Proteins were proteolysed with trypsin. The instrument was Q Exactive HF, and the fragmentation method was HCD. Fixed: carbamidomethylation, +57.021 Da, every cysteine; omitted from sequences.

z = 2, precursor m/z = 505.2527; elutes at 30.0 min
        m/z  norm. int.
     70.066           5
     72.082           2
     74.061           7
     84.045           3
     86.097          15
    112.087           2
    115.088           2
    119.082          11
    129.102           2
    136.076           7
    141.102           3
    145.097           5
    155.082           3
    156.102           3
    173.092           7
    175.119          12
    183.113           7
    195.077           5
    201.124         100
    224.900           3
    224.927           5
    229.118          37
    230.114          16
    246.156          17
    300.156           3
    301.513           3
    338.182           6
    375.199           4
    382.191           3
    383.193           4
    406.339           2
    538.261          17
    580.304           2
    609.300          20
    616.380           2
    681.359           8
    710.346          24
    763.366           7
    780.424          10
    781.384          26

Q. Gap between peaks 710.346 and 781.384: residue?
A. The two peaks differ by 71.038; this matches alanine (A), residue mass 71.037.

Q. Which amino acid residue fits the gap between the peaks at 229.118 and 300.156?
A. Spacing 71.038 -> alanine (A), residue mass 71.037.

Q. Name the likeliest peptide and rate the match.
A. {"DLATAYEAR": "99%"}

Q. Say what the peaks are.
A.
a2 201.124
b2 229.118
y7 781.384
y6 710.346
y5 609.300
y2 246.156
y4 538.261
immonium L/I 86.097
y1 175.119
immonium T 74.061
immonium Y 136.076
internal-AT 173.092
internal-AT-CO 145.097
y3 375.199
b4-H2O 383.193
y7-H2O++ 382.191
internal-AT-H2O 155.082
b3 300.156
immonium E-H2O 84.045
immonium R-NH3 112.087

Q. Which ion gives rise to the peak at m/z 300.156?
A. The peak at m/z 300.156 comes from b3, that is, the first 3 residues (DLA), charge 1+.

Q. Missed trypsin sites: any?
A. Zero.

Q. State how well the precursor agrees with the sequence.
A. The calculated m/z comes out at 505.2511, for an error of +3.2 ppm.

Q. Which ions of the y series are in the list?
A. y1, y2, y3, y4, y5, y6 and y7.